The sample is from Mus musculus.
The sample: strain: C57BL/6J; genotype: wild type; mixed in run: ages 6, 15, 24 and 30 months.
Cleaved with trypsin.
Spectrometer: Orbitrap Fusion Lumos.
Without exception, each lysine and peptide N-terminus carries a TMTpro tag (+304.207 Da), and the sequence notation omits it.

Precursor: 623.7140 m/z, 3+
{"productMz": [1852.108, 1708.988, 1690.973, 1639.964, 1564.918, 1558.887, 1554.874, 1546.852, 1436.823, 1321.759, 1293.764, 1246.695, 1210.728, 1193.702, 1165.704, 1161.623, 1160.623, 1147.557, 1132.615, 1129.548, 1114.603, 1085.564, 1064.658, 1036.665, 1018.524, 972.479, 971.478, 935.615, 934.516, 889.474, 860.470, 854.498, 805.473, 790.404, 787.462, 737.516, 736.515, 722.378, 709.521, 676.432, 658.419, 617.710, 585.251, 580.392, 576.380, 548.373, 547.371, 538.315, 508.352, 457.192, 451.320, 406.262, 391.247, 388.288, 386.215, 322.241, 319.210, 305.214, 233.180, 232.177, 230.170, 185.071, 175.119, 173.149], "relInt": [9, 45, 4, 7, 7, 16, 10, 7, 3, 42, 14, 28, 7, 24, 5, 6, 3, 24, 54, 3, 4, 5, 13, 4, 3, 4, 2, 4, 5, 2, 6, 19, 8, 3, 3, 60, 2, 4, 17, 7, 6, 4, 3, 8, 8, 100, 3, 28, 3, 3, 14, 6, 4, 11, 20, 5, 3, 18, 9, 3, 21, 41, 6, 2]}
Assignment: KPTEEQPK
Conf.: 99%
Next best: none close
Modified residues: only the fixed ones | Calculated mass: 1868.1189 Da | Explained intensity: 50% | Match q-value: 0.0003 | Protein: Triadin (Trdn, E9Q9K5) | Location: 380-387 | Precursor neutral mass: 1868.120 Da | Order not fixed by the main ion series: P2-T3
Matched peaks: 305.214 is intact tag, 451.320 is y1, 457.192 is internal PTEE, 548.373 is y2, 585.251 is internal PTEEQ, 617.710 is parent-H2O+++, 658.419 is y3-H2O, 676.432 is y3, 709.521 is a1, 737.516 is b1, 787.462 is y4-H2O, 805.473 is y4, 934.516 is y5, 935.615 is b3, 1036.665 is a4, 1064.658 is b4, 1114.603 is y7-H2O, 1132.615 is y7, 1165.704 is a5, 1193.702 is b5, 1293.764 is a6, 1321.759 is b6